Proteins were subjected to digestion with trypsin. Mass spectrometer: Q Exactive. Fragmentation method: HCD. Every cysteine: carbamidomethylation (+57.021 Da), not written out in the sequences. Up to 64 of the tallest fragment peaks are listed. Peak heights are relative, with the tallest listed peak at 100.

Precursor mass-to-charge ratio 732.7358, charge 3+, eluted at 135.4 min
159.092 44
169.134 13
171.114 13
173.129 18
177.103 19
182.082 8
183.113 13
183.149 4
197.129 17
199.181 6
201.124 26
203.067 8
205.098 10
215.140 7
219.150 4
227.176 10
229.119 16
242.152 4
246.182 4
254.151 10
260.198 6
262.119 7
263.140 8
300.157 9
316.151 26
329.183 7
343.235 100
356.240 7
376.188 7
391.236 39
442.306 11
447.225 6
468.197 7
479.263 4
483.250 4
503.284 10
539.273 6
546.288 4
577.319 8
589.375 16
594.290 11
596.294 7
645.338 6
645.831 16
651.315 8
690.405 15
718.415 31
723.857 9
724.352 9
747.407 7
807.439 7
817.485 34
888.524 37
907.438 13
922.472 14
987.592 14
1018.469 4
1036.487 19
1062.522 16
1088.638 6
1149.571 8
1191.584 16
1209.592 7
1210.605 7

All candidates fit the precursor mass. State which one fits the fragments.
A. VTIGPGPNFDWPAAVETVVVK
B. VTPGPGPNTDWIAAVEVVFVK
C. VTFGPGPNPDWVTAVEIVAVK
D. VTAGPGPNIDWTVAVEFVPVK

Option D, VTAGPGPNIDWTVAVEFVPVK. Number of matched b and y ions: 3 for A, 3 for B, 2 for C and 14 for D.

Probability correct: 0.99
Explained peaks: 159.09 (imm W), 169.13 (internal VP-CO), 171.11 (internal VA), 173.13 (a2), 183.11 (b2-H2O), 197.13 (internal VP), 201.12 (b2), 229.12 (internal ID), 246.18 (y2), 254.15 (b3-H2O), 300.16 (internal AVE), 329.18 (b4), 343.24 (y3), 376.19 (internal VEF), 442.31 (y4), 447.23 (internal AVEF), 479.26 (internal PGPNI), 589.38 (y5), 594.29 (internal PGPNID), 718.42 (y6), 807.44 (b9), 817.49 (y7), 888.52 (y8), 922.47 (b10), 987.59 (y9), 1088.64 (y10), 1191.58 (b12-H2O), 1209.59 (b12), 1210.61 (b12 iso1)